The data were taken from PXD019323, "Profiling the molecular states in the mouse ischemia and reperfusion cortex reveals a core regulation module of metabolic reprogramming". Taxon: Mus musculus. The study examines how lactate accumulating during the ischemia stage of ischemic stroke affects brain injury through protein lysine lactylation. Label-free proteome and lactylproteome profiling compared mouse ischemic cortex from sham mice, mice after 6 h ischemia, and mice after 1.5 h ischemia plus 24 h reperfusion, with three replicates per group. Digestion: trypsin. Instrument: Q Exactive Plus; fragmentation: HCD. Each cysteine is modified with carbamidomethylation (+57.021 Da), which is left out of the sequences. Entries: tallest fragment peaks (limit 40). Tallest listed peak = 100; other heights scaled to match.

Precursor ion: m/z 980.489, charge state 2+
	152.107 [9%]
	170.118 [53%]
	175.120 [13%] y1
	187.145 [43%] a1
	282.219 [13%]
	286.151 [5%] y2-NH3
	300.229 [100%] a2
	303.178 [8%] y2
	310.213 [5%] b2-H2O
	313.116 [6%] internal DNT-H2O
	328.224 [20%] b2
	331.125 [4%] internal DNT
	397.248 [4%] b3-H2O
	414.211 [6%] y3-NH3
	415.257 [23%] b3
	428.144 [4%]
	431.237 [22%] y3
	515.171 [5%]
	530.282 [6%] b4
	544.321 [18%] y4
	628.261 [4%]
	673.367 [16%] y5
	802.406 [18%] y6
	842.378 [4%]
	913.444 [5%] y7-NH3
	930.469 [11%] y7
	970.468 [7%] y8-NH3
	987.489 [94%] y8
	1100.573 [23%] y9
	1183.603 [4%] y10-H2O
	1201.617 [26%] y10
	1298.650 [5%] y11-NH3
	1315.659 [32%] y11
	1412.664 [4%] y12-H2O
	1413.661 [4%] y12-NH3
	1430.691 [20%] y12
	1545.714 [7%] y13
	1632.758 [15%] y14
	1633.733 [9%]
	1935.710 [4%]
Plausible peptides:
  K[hydroxyisobutyryl]LSDDNTIGQEEIQQR - 90%
Monoisotopic mass: 1958.9545 Da
Cleavages seen: 14 of 15
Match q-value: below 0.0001
Protein match: Spectrin alpha chain, non-erythrocytic 1 (Sptan1, P16546)
Position in protein: 1829-1844
Stretches of unproven order: K1-L2